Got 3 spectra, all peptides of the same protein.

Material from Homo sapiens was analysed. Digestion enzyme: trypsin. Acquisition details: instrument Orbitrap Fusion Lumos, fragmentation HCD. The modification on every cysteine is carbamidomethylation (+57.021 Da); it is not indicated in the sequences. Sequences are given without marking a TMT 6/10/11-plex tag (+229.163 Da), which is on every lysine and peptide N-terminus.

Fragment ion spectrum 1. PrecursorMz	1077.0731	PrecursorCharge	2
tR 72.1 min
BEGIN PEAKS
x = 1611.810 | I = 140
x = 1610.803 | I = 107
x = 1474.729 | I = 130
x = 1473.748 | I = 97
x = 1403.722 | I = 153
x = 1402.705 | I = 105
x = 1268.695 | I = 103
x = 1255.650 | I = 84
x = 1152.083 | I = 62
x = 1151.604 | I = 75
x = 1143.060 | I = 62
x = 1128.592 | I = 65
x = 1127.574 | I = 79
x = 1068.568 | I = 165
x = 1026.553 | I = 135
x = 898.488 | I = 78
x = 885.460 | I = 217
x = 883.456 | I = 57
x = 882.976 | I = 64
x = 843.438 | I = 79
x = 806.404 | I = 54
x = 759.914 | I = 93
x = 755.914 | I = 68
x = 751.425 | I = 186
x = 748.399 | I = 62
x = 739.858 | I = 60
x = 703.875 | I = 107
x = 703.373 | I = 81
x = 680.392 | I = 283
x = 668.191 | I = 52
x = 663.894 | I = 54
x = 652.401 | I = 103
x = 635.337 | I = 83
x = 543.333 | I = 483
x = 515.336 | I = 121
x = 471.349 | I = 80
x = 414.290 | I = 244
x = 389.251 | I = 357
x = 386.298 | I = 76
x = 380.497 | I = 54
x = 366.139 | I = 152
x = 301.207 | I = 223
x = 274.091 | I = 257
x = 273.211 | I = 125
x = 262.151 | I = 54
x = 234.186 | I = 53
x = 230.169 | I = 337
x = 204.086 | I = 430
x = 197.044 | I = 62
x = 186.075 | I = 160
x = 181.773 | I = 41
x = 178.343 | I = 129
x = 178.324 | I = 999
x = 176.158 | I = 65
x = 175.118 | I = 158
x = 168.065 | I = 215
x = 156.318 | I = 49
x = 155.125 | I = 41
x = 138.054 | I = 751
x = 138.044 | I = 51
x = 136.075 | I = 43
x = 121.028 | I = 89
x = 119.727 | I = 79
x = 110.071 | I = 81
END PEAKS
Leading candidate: ALEHAFQLEHIMDLTR
Match probability: 0.99
Identified fragments: immonium H (110.071), y(1) (175.118), tag ion (230.169), a(1) (273.211), b(1) (301.207), a(2) (386.298), y(3) (389.251), b(2) (414.290), a(3) (515.336), b(3) (543.333), b(4) (680.392), b(10)²⁺ (703.373), b(10)²⁺ isotope (703.875), y(6) (748.399), b(5) (751.425), b(11)²⁺ (759.914), y(7) (885.460), b(6) (898.488), b(7) (1026.553), precursor-NH3²⁺ (1068.568), y(9) (1127.574), y(10) (1255.650), y(11) (1402.705), y(12) (1473.748), y(13) (1610.803), y(13) isotope (1611.810)

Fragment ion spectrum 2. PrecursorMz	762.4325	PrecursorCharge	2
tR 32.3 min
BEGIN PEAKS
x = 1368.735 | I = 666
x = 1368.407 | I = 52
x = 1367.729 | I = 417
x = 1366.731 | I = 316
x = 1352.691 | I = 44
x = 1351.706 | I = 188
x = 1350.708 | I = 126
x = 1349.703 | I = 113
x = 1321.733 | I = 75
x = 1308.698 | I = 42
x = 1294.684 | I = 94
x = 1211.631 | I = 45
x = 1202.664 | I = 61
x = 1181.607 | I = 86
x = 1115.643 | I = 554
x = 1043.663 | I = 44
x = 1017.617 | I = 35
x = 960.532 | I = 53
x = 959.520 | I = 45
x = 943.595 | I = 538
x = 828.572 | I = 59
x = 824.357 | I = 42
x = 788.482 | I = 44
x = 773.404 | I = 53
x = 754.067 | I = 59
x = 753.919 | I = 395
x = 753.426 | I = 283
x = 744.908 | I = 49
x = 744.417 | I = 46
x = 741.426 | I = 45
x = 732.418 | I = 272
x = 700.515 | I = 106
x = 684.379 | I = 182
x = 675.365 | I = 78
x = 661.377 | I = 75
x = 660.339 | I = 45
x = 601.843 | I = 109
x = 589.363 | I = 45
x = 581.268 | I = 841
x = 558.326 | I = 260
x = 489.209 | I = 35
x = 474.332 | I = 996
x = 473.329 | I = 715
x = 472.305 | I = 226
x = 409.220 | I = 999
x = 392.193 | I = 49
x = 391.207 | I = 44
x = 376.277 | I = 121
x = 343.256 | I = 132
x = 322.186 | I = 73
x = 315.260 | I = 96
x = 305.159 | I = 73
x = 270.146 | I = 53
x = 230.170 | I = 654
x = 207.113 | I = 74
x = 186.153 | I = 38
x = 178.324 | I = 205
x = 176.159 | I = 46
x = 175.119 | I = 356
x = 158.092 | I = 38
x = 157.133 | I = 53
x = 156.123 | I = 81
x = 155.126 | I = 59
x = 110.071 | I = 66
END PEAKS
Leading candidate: LKQDGDSFR
Match probability: 0.99
Identified fragments: y(1)-NH3 (158.092), y(1) (175.119), tag ion (230.170), y(2)-NH3 (305.159), a(1) (315.260), y(2) (322.186), b(1) (343.256), y(3)-H2O (391.207), y(3)-NH3 (392.193), y(3) (409.220), b(4)²⁺ (472.305), b(6)²⁺ (558.326), y(5) (581.268), b(7)²⁺ (601.843), b(8)²⁺ (675.365), b(2) (700.515), precursor-H2O²⁺ (753.426), precursor-NH3²⁺ (753.919), y(7) (824.357), b(3) (828.572), b(4) (943.595), b(6) (1115.643), y(8) (1181.607), b(7) (1202.664)

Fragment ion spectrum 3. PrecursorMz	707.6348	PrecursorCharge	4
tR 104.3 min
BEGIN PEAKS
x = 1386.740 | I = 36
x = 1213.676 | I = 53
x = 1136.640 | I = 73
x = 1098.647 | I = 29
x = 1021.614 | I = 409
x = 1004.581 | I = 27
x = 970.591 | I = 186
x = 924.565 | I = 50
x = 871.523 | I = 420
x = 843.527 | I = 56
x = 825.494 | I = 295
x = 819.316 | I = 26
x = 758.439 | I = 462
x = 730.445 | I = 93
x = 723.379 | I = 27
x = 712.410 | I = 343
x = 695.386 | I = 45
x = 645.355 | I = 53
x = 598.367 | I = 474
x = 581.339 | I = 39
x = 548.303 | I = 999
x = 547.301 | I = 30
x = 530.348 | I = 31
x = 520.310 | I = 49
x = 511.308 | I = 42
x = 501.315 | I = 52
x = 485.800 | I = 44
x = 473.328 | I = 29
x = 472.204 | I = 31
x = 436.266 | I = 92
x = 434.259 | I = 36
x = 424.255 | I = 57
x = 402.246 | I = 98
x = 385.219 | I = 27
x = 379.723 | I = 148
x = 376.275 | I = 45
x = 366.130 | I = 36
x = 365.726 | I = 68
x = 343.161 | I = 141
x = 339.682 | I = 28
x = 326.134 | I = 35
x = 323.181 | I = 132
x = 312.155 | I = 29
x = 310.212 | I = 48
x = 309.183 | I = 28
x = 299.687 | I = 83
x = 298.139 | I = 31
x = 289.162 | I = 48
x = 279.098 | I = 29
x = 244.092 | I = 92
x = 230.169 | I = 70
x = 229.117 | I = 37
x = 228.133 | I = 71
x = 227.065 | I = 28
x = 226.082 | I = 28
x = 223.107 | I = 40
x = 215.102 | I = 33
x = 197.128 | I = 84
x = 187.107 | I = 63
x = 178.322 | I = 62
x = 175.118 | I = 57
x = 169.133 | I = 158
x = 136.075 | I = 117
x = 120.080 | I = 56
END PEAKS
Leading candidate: FGNPLLVQDVESYDPVLNPVLNR
Match probability: 0.99
Identified fragments: immonium F (120.080), immonium Y (136.075), PV-CO internal (169.133), y(1) (175.118), DV-CO internal (187.107), PV internal (197.128), DV internal (215.102), VQ internal (228.133), VE internal (229.117), tag ion (230.169), QD internal (244.092), YD internal (279.098), y(2) (289.162), y(5)²⁺ (299.687), PVL internal (310.212), DPV internal (312.155), VQD internal (343.161), SYD internal (366.130), y(3)-NH3 (385.219), y(3) (402.246), PVLN internal (424.255), b(2) (434.259), QDVE internal (472.204), y(4) (501.315), y(9)²⁺ (511.308), a(3) (520.310), b(3) (548.303), y(5)-NH3 (581.339), y(5) (598.367), b(4) (645.355), y(6)-NH3 (695.386), y(6) (712.410), a(5) (730.445), b(5) (758.439), y(7) (825.494), a(6) (843.527), b(6) (871.523), y(8) (924.565), b(7) (970.591), y(9)-NH3 (1004.581), y(9) (1021.614), b(8) (1098.647), y(10) (1136.640), b(9) (1213.676), y(12) (1386.740)

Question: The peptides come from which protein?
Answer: Cytoplasmic dynein 1 heavy chain 1 (DYNC1H1, Q14204).